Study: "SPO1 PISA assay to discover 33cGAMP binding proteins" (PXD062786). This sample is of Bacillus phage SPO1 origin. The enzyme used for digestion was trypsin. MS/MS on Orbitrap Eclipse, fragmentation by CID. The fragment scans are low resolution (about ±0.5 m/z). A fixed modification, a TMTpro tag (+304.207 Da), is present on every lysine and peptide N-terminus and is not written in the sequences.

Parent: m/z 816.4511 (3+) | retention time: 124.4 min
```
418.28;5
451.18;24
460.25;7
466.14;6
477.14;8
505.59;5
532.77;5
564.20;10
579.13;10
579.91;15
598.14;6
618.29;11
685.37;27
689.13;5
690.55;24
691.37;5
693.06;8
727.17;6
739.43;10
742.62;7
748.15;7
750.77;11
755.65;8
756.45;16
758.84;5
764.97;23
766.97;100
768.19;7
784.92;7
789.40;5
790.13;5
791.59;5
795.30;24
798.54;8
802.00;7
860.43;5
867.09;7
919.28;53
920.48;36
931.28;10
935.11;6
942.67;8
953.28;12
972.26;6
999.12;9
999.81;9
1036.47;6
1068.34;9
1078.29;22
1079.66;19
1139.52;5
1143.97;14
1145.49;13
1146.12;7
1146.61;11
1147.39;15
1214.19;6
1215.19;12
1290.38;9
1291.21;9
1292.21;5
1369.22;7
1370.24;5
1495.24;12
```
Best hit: TVIAGNAFPDTHPEIEK
Probability: 99%
Next best: nothing close
Calculated monoisotopic mass: 2446.3353 Da
Intensity explained: 33%
Bonds covered: 9 of 16
Neutral mass: 2446.331 Da
Peptide ends: one end was not made by the enzyme
Matched peaks:
451.18  y1+
460.25  y5++
477.14  a2+
579.13  y7++ or b9-H2O++
618.29  b3+
685.37  y9++
689.13  b4+
693.06  y3+
755.65  b12-H2O++
758.84  y10++
764.97  b12++
860.43  b6+
919.28  y5+
931.28  b7+
999.12  b16++
1078.29  b8+
1139.52  y7-H2O+
1290.38  b10+
1291.21  b10+ M+1